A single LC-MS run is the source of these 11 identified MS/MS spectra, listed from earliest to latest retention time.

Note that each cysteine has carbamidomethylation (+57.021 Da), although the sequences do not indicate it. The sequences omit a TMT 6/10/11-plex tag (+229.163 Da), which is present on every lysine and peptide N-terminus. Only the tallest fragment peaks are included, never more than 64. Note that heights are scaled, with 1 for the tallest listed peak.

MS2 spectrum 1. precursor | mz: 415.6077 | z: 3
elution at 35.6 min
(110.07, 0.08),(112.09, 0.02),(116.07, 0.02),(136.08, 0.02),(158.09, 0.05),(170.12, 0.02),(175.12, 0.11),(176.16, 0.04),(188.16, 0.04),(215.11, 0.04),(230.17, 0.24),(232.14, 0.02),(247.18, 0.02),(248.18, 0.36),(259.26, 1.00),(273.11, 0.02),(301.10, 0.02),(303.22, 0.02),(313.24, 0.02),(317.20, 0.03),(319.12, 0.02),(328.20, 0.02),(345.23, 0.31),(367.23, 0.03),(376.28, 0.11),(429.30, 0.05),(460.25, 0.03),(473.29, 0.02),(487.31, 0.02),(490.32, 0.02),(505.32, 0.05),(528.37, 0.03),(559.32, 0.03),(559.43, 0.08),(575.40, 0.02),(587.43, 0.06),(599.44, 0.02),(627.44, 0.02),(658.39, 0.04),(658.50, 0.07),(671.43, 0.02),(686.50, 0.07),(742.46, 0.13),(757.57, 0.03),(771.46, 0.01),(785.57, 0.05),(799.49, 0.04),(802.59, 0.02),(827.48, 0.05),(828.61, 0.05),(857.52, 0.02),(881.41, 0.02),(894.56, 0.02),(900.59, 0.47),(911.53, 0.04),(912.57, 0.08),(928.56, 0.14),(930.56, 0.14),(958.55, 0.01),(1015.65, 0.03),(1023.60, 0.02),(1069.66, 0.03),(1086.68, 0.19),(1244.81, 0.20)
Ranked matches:
  KVVDIGR [99%]
Theoretical neutral mass: 1243.8018 Da
Share of listed intensity explained: 38%
Bond coverage: 6 of 6
Observed mass: 1243.801 Da
Annotated peaks:
175.12	y1
232.14	y2
345.23	y3
460.25	y4
559.32	y5
658.39	y6
587.43	b1
686.50	b2
785.57	b3
900.59	b4
158.09	y1-NH3
215.11	y2-NH3
328.20	y3-NH3
559.43	a1
658.50	a2
757.57	a3
1244.81	prec
112.09	immonium R-NH3
230.17	cleaved tag

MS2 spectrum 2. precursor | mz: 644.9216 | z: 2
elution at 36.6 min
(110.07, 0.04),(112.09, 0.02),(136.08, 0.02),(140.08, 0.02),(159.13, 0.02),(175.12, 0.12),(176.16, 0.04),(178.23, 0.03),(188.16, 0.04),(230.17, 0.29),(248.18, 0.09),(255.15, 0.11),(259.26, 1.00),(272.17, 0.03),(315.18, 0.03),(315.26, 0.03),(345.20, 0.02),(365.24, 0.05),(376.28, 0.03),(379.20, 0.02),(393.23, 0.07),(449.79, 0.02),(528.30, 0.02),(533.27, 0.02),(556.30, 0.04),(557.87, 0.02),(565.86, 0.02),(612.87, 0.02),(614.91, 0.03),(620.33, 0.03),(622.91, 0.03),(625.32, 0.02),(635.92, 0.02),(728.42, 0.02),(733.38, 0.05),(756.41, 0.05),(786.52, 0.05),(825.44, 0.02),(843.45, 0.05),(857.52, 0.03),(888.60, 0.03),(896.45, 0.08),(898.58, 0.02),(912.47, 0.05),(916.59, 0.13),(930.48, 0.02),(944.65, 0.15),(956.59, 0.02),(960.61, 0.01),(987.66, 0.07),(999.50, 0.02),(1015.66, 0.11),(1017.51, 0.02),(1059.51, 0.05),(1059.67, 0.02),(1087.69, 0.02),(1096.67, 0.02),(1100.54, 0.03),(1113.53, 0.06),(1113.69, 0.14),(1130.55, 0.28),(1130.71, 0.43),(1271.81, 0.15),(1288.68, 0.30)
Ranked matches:
  DKLTVVR [90%]
Theoretical neutral mass: 1287.8280 Da
Share of listed intensity explained: 21%
Bond coverage: 4 of 6
Observed mass: 1287.829 Da
Annotated peaks:
175.12	y1
944.65	y6
345.20	b1
916.59	b4
1015.66	b5
557.87	b6++
898.58	b4-H2O
449.79	b4-H2O++
888.60	a4
987.66	a5
635.92	prec-H2O++
112.09	immonium R-NH3
230.17	cleaved tag

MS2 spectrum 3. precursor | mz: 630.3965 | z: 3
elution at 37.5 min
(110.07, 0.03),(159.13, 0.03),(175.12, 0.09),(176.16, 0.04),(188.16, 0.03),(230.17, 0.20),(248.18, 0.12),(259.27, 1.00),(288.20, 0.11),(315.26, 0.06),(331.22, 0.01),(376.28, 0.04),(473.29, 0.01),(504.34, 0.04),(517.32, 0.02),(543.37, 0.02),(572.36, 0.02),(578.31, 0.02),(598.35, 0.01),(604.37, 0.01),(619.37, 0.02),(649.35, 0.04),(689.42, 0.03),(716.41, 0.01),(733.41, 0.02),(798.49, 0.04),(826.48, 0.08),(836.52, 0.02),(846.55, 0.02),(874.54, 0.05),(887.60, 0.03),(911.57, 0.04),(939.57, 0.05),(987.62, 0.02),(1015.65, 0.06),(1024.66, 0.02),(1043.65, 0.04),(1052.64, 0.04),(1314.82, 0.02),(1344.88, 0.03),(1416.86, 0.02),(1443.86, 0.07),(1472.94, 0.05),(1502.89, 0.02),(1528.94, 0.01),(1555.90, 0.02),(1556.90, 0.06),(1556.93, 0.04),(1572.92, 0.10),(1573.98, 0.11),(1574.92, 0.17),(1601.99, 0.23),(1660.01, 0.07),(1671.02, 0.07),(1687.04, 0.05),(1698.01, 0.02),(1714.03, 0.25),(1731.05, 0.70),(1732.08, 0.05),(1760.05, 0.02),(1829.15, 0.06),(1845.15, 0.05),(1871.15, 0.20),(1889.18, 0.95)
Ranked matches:
  GKTEIKQELR [90%]
Theoretical neutral mass: 1888.1714 Da
Share of listed intensity explained: 32%
Bond coverage: 6 of 9
Observed mass: 1888.168 Da
Annotated peaks:
175.12	y1
288.20	y2
1015.65	y6
874.54	b4
987.62	b5
1344.88	b6
1472.94	b7
1601.99	b8
846.55	a4
1573.98	a8
1889.18	prec
230.17	cleaved tag

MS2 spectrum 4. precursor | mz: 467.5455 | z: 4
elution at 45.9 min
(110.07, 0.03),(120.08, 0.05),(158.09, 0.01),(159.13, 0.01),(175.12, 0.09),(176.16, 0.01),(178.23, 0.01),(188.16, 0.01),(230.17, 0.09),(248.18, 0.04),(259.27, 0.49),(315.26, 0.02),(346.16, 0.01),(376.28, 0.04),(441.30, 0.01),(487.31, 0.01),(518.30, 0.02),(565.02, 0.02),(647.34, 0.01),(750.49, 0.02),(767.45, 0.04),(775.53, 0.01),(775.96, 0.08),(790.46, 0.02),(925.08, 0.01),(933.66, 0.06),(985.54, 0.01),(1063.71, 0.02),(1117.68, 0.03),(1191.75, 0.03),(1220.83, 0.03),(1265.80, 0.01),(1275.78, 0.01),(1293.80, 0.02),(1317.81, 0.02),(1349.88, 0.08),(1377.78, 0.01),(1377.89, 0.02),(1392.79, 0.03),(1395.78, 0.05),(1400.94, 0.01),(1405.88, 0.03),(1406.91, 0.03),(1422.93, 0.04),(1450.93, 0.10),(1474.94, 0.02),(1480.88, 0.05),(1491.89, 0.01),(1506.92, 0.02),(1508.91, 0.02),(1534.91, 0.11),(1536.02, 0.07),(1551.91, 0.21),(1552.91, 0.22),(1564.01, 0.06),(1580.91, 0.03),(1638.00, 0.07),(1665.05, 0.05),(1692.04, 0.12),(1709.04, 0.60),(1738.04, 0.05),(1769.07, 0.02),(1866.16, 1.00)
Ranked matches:
  YKLKETLER [90%]
Theoretical neutral mass: 1866.1547 Da
Share of listed intensity explained: 15%
Bond coverage: 7 of 8
Observed mass: 1866.153 Da
Annotated peaks:
175.12	y1
518.30	y4
647.34	y5
1117.68	y7
1474.94	y8
750.49	b2
1220.83	b4
1349.88	b5
1450.93	b6
1564.01	b7
565.02	b8+++
158.09	y1-NH3
1422.93	a6
1536.02	a7
230.17	cleaved tag

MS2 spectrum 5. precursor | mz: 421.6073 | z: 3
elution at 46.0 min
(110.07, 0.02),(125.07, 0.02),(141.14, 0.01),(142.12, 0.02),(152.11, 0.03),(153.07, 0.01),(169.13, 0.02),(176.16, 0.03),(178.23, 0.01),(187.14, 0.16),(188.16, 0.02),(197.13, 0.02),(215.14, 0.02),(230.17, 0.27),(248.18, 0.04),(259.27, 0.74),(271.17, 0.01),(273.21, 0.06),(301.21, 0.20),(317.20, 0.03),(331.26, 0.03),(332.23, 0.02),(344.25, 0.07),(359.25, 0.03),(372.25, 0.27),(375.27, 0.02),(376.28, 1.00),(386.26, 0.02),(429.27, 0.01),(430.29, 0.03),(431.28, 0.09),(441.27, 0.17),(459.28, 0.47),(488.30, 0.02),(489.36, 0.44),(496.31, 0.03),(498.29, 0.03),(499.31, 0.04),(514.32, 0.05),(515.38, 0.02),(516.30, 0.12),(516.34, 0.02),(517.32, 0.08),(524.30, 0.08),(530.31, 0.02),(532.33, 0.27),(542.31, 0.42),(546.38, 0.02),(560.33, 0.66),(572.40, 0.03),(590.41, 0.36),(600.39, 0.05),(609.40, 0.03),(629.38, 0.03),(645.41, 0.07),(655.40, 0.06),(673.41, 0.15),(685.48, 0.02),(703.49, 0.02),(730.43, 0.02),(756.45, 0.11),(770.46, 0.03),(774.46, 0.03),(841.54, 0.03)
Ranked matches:
  AASTLTIK [99%]
Theoretical neutral mass: 1261.8011 Da
Share of listed intensity explained: 75%
Bond coverage: 7 of 7
Observed mass: 1261.800 Da
Annotated peaks:
376.28	y1
489.36	y2
590.41	y3
703.49	y4
301.21	b1
372.25	b2
459.28	b3
560.33	b4
673.41	b5
774.46	b6
359.25	y1-NH3
572.40	y3-H2O
685.48	y4-H2O
441.27	b3-H2O
542.31	b4-H2O
655.40	b5-H2O
756.45	b6-H2O
273.21	a1
344.25	a2
431.28	a3
532.33	a4
645.41	a5
187.14	int. TL-CO
197.13	int. TL-H2O
215.14	int. TL
230.17	cleaved tag

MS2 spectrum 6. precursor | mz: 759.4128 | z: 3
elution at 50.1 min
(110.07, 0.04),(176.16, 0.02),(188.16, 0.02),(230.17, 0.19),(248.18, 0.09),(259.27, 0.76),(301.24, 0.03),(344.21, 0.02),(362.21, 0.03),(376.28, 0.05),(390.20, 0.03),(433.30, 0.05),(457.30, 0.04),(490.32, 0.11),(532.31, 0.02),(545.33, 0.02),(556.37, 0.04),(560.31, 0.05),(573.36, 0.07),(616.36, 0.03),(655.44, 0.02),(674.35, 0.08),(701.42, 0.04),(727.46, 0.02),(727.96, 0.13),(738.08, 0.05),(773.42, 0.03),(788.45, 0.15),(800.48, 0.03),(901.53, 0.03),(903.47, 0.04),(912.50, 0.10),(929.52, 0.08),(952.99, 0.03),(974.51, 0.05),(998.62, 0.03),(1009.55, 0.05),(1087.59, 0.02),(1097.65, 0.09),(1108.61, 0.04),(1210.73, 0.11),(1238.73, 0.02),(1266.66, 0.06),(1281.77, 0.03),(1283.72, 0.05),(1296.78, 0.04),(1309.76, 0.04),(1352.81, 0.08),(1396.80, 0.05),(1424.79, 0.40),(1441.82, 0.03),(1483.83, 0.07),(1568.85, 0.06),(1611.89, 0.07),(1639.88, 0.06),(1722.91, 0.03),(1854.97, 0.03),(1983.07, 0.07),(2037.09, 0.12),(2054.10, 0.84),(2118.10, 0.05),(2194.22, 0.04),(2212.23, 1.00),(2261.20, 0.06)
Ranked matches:
  CGINVRPVIADSGAM[Oxidation]GGK [99%]
Theoretical neutral mass: 2275.2183 Da
Share of listed intensity explained: 37%
Bond coverage: 13 of 17
Observed mass: 2275.217 Da
Annotated peaks:
376.28	y1
433.30	y2
490.32	y3
390.20	b1
560.31	b3
674.35	b4
773.42	b5
929.52	b6
1238.73	b9
1309.76	b10
1424.79	b11
1568.85	b13
1639.88	b14
573.36	y4-CH4SO
701.42	y6-CH4SO
788.45	y7-CH4SO
903.47	y8-CH4SO
974.51	y9-CH4SO
1087.59	y10-CH4SO
1283.72	y12-CH4SO
912.50	b6-NH3
1009.55	b7-NH3
1108.61	b8-NH3
1722.91	b15-CH4SO
362.21	a1
532.31	a3
901.53	a6
1210.73	a9
1281.77	a10
1396.80	a11
1611.89	a14
738.08	prec-CH4SO+++
230.17	cleaved tag

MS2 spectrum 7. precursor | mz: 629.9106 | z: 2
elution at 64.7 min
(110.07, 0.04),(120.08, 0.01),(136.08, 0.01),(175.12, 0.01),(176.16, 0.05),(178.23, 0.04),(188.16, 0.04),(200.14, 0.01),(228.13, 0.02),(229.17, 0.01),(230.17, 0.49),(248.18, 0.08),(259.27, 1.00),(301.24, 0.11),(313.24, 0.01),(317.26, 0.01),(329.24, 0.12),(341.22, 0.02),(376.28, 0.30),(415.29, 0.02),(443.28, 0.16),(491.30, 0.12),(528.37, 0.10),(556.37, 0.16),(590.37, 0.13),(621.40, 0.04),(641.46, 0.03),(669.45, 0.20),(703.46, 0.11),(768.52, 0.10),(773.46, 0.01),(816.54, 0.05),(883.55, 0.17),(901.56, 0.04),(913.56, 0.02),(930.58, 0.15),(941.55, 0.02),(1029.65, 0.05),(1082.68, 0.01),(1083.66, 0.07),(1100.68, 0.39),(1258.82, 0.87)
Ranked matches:
  VNLLVDK [99%]
Theoretical neutral mass: 1257.8062 Da
Share of listed intensity explained: 64%
Bond coverage: 6 of 6
Observed mass: 1257.807 Da
Annotated peaks:
376.28	y1
491.30	y2
590.37	y3
703.46	y4
816.54	y5
930.58	y6
329.24	b1
443.28	b2
556.37	b3
669.45	b4
768.52	b5
883.55	b6
913.56	y6-NH3
301.24	a1
415.29	a2
528.37	a3
641.46	a4
621.40	prec-NH3++
1258.82	prec
341.22	int. NLL
230.17	cleaved tag

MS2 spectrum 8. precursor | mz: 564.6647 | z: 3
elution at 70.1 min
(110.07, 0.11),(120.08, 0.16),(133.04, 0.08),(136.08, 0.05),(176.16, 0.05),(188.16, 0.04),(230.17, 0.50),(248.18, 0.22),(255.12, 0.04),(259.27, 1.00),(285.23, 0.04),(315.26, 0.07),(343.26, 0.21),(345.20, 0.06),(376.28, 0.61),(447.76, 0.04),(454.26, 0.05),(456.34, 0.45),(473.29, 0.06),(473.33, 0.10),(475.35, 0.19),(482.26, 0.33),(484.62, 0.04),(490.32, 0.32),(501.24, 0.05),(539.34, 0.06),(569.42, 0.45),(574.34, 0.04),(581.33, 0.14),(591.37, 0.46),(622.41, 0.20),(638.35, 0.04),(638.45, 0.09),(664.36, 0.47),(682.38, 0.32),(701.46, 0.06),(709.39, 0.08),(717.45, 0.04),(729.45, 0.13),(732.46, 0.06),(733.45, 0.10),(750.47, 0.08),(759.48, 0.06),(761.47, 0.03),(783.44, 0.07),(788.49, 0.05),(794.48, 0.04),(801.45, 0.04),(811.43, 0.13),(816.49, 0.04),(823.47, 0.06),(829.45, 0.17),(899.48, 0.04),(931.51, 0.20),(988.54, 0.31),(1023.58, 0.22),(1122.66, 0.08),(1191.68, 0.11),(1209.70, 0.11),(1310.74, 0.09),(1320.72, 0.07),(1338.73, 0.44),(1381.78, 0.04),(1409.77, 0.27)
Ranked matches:
  LLLCSDGLTNK [99%]
Theoretical neutral mass: 1690.9693 Da
Share of listed intensity explained: 39%
Bond coverage: 10 of 10
Observed mass: 1690.972 Da
Annotated peaks:
376.28	y1
490.32	y2
591.37	y3
761.47	y5
343.26	b1
456.34	b2
569.42	b3
729.45	b4
816.49	b5
931.51	b6
988.54	b7
473.29	y2-NH3
574.34	y3-NH3
315.26	a1
701.46	a4
788.49	a5
133.04	immonium C(cam)
230.17	cleaved tag

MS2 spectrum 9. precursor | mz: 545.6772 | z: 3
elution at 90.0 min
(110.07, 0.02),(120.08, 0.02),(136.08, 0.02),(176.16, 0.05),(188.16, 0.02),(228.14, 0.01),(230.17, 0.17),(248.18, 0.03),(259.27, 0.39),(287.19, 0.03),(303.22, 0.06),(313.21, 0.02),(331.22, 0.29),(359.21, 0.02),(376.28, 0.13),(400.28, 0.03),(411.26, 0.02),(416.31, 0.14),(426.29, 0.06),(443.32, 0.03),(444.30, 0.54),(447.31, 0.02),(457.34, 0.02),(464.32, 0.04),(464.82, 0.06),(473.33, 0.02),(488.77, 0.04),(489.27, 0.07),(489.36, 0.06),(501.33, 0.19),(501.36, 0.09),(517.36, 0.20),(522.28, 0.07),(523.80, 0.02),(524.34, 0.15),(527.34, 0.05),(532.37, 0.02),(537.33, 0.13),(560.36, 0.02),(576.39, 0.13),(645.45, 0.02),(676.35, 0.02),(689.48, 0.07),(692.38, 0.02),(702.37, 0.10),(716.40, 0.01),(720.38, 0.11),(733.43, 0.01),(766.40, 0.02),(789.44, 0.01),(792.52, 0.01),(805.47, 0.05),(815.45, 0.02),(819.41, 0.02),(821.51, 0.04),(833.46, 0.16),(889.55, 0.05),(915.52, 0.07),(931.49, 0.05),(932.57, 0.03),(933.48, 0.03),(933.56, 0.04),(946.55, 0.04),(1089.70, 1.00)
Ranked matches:
  EYPTLILSLK [99%]
Theoretical neutral mass: 1634.0060 Da
Share of listed intensity explained: 27%
Bond coverage: 8 of 9
Observed mass: 1634.010 Da
Annotated peaks:
376.28	y1
489.36	y2
576.39	y3
689.48	y4
359.21	b1
522.28	b2
720.38	b4
833.46	b5
946.55	b6
702.37	b4-H2O
815.45	b5-H2O
331.22	a1
692.38	a4
805.47	a5
136.08	immonium Y
230.17	cleaved tag

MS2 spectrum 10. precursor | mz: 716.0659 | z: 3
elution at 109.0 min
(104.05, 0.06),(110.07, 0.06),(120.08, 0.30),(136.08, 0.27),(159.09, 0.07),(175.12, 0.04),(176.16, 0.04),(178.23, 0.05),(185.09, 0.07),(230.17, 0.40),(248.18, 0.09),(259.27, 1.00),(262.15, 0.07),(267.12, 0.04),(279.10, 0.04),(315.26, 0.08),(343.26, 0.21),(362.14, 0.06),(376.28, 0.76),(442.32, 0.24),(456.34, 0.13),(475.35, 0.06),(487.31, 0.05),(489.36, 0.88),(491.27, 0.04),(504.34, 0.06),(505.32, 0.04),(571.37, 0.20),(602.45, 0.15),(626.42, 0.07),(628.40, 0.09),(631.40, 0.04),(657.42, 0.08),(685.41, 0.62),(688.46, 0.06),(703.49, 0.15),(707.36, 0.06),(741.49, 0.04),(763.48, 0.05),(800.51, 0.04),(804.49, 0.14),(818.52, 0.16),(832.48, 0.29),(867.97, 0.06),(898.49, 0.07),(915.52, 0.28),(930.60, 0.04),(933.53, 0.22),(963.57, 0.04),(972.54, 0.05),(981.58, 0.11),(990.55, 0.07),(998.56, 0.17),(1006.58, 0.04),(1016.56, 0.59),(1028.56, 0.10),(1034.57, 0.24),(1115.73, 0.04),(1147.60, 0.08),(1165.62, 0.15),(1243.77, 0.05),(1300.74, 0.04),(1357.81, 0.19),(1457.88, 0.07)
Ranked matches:
  LVENFTTMYDTILK [99%]
Theoretical neutral mass: 2145.1797 Da
Share of listed intensity explained: 67%
Bond coverage: 13 of 13
Observed mass: 2145.176 Da
Annotated peaks:
376.28	y1
489.36	y2
602.45	y3
703.49	y4
818.52	y5
981.58	y6
343.26	b1
442.32	b2
571.37	b3
685.41	b4
832.48	b5
933.53	b6
1034.57	b7
1165.62	b8
800.51	y5-H2O
963.57	y6-H2O
915.52	b6-H2O
1016.56	b7-H2O
1147.60	b8-H2O
315.26	a1
657.42	a4
804.49	a5
1006.58	a7
279.10	int. YD
104.05	immonium M
120.08	immonium F
136.08	immonium Y
230.17	cleaved tag

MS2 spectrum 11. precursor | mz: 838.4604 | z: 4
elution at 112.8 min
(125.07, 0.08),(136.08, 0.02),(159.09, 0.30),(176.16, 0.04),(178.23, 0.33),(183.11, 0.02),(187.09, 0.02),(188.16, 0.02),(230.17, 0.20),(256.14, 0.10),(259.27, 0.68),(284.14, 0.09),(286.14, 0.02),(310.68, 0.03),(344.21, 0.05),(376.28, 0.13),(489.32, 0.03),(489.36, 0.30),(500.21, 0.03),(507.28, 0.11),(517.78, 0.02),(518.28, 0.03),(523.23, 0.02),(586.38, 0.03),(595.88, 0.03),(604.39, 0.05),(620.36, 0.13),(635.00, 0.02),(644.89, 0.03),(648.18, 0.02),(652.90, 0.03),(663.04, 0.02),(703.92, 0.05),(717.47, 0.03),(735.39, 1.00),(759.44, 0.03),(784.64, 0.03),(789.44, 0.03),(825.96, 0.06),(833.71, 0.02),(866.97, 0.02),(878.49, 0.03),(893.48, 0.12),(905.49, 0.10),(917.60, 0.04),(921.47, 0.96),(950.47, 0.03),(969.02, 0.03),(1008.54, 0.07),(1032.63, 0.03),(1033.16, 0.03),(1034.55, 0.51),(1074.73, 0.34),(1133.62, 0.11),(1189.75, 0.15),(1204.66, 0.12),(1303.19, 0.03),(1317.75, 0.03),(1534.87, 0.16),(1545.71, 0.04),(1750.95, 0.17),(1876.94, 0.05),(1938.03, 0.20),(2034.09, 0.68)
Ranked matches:
  NYIDWLVALPWTDETDDKLDLK [99%]
Theoretical neutral mass: 3349.8054 Da
Share of listed intensity explained: 73%
Bond coverage: 19 of 21
Observed mass: 3349.812 Da
Annotated peaks:
376.28	y1
489.36	y2
604.39	y3
717.47	y4
1074.73	y5
1189.75	y6
652.90	y7++
1534.87	y9
1750.95	y11
969.02	y12++
2034.09	y13
344.21	b1
507.28	b2
620.36	b3
735.39	b4
921.47	b5
1034.55	b6
1133.62	b7
1204.66	b8
1317.75	b9
586.38	y3-H2O
866.97	y11-H2O++
1008.54	y13-H2O++
893.48	a5
256.14	int. PW-CO
284.14	int. PW
500.21	int. PWTD
136.08	immonium Y
159.09	immonium W
230.17	cleaved tag

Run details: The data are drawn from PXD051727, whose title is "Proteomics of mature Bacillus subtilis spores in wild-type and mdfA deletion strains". Sample from Bacillus subtilis PY79. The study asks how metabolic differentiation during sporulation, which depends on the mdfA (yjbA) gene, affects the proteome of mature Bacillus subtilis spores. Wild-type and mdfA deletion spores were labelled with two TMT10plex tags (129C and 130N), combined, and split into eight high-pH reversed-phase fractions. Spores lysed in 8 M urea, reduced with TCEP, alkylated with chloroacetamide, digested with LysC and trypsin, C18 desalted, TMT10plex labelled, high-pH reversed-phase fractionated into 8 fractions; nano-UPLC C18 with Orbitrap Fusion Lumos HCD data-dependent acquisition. Proteolysis was carried out with trypsin.